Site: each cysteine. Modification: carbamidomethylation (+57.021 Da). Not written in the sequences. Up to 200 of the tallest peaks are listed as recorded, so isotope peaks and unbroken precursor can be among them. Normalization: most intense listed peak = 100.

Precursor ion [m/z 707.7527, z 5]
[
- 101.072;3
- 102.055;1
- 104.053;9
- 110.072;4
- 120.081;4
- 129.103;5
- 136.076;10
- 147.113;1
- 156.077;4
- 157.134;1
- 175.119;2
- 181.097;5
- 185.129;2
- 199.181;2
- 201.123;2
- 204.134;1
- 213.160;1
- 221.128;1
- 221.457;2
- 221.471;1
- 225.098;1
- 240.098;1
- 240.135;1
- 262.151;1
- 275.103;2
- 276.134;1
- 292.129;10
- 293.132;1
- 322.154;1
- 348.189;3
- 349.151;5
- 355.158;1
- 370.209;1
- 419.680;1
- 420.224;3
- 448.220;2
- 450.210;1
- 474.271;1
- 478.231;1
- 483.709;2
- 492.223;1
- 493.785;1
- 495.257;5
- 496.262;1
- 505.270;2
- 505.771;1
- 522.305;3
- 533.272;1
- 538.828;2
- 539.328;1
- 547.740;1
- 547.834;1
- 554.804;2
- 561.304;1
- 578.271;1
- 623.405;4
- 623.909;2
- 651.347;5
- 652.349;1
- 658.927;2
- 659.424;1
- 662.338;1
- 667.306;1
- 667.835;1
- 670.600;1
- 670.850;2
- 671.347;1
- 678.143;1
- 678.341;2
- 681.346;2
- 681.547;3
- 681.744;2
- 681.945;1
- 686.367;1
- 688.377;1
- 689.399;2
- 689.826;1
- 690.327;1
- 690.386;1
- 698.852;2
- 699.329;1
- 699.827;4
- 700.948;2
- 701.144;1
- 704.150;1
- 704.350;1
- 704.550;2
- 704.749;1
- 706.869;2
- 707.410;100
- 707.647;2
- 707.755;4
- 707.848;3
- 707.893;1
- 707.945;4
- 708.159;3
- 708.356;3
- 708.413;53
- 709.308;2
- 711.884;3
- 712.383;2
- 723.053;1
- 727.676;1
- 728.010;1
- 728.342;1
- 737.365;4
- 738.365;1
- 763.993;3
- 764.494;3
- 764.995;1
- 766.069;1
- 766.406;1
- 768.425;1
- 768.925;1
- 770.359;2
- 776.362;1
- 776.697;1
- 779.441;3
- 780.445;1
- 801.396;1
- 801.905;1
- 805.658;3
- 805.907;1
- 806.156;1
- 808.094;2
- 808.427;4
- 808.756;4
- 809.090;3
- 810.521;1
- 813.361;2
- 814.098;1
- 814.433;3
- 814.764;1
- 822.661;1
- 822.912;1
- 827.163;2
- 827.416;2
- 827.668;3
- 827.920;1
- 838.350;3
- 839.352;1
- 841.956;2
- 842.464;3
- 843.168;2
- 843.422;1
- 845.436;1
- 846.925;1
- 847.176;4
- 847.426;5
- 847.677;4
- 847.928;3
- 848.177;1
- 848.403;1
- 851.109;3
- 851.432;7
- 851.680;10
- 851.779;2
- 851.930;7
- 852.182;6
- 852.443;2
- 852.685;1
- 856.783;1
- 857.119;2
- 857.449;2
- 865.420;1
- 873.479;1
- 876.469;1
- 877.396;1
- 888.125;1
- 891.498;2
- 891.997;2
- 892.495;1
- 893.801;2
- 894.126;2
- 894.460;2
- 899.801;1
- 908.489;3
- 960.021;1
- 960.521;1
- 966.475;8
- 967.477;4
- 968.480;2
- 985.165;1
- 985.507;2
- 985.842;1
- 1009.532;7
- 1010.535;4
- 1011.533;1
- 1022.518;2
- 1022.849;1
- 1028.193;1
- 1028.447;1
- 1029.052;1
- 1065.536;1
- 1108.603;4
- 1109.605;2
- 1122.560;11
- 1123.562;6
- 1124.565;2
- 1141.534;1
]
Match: MPSHQGAEQQQQQHHVFISQVVTEKEFLSR isolated at M+1, probable, 85%
Share of listed intensity explained: 21% | Protein match: Protein transport protein Sec31A (SEC31A, O94979) | Precursor neutral mass: 3533.727 Da (M+1 peak) | Residues whose order the peaks leave open: P2-Q5, G6-A7, Q11-H14, S19-Q20, F27-L28
Annotated peaks: imm(M) = 104.053, y(8) = 1009.532, y(5) = 651.347, imm(H) = 110.072, y(8) 13C = 1010.535, y(9) = 1108.603, imm(F) = 120.081, imm(Q) = 101.072, y(4) = 522.305, y(14)++ 13C = 842.464, b(8) = 838.350, y(12)++ = 711.884, y(20)+++ 13C = 814.433, y(6) = 779.441, y(7) = 908.489, y(29)^5 13C = 681.547, y(12)++ 13C = 712.383, y(8)++ = 505.270, parent-NH3^5 13C2 = 704.550, y(29)^5 13C2 = 681.744, y(1) = 175.119, y(9)++ = 554.804, y(25)+++ 13C = 985.507, y(29)^5 = 681.346, y(9) 13C = 1109.605, y(14)++ = 841.956, y(15)++ 13C = 891.997, y(21)+++ 13C = 857.119, y(15)++ = 891.498, y(21)+++ 13C2 = 857.449, b(9)++ = 483.709, b(8)++ = 419.680, y(20)+++ 13C2 = 814.764, y(9)+++ = 370.209, parent-NH3^5 13C = 704.350, parent-NH3^5 13C3 = 704.749, y(13)++ = 768.425, y(29)^5 13C3 = 681.945, parent-NH3^5 = 704.150, y(6) 13C = 780.445, y(13)++ 13C = 768.925, y(25)+++ 13C2 = 985.842, b(20)+++ 13C = 776.697, b(10)++ = 547.740, y(5) 13C = 652.349, y(2) = 262.151, y(16)++ 13C = 960.521, y(21)+++ = 856.783, y(15)++ 13C2 = 892.495, imm(E) = 102.055, int. PSHQGA = 578.271, y(8) 13C2 = 1011.533, b(20)+++ = 776.362, y(8)++ 13C = 505.771, y(20)+++ = 814.098, b(8) 13C = 839.352, int. PSHQ = 450.210, int. PSH = 322.154, y(16)++ = 960.021, b(7)++ = 355.158, y(25)+++ = 985.165

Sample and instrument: The sample derives from Homo sapiens. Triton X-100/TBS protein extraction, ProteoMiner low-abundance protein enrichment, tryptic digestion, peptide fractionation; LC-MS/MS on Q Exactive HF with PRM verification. Recorded for this sample: material: kidney tissue; method: LC-MS/MS, Q Exactive HF. Protein cleavage by trypsin. Acquired with HCD fragmentation.